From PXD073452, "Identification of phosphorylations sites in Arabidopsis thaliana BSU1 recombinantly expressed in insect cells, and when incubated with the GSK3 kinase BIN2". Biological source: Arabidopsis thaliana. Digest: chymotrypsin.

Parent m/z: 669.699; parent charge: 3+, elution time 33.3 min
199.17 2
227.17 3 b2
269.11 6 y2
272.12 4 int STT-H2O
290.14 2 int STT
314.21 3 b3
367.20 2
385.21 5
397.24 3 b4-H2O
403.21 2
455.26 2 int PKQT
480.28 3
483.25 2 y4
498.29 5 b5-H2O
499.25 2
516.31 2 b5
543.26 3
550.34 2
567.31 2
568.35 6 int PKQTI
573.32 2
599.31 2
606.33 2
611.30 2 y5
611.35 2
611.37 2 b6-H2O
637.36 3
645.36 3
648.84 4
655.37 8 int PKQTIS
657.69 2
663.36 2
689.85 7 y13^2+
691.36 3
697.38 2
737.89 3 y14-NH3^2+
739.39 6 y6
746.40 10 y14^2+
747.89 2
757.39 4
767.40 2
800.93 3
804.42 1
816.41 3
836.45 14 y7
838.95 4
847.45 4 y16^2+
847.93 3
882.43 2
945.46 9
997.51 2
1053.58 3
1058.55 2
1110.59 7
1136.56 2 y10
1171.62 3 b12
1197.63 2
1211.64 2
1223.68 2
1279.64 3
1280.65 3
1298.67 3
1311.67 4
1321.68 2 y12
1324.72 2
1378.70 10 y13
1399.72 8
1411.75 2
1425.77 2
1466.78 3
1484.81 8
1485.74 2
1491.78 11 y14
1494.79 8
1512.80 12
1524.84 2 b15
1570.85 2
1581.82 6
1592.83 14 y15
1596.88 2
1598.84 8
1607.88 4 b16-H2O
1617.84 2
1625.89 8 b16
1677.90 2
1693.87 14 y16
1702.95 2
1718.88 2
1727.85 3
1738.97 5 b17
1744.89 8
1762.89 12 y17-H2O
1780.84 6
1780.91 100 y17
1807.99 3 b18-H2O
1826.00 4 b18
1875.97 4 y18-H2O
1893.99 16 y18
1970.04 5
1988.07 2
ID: IISTTIGGKNGEPKQTISY (firm, 99%)
Modified residues: none
Chemical formula: C88H147N23O30
Calculated mass: 2006.0684 Da
Measured neutral mass: 2006.075 Da
Peptide ends: one end was not made by the enzyme